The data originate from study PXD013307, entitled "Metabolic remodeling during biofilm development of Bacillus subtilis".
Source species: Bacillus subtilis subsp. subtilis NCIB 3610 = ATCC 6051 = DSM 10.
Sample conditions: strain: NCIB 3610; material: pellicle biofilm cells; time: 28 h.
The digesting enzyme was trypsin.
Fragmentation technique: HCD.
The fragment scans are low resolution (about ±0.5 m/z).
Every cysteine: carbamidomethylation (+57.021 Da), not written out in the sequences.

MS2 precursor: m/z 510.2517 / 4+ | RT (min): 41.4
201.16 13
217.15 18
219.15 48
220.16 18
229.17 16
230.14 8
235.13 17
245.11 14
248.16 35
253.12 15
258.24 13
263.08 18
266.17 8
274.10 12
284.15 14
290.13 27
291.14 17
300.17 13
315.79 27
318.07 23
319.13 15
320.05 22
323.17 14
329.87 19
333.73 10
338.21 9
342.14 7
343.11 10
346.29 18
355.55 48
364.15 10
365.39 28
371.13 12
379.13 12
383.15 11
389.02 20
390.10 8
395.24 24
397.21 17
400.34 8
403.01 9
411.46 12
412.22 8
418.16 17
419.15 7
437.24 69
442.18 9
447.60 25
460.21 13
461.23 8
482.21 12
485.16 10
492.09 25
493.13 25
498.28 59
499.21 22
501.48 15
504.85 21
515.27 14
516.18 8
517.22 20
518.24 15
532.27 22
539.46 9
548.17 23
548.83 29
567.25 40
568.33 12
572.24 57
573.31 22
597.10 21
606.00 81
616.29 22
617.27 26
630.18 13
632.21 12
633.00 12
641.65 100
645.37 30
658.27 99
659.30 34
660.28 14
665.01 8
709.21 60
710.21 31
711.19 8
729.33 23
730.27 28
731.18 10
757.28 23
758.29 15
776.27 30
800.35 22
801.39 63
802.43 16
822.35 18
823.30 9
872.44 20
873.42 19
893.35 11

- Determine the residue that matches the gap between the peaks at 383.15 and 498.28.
  A gap of 115.13 fits aspartate (D), residue mass 115.03.

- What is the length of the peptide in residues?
  Number of residues: 17.

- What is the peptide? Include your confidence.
  IRLDCVADSDALHSFYR (99%)

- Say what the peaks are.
  y11++ at 641.65 | b5+ at 658.27 | y10++ at 606.00 | y5+ at 709.21 | b4+ at 498.28 | y4+ at 572.24 | b5+ isotope at 659.30 | y5+ isotope at 710.21 | b6+ at 757.28 | b4+ isotope at 499.21 | y8++ at 504.85 | y6+ at 822.35 | b3+ at 383.15 | y7+ at 893.35 | y3+ at 485.16 | y2+ at 338.21 | y6+ isotope at 823.30

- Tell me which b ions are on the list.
  b3, b4, b5 and b6.

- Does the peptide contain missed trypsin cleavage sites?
  The enzyme failed to cut after R2, giving a count of 1.

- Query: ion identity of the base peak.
  The ion at m/z 641.65 is y11++, corresponding to the last 11 residues (ADSDALHSFYR), charge 2+.

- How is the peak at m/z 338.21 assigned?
  The signal at m/z 338.21 is annotated y2+: the last 2 residues (YR), charge 1+.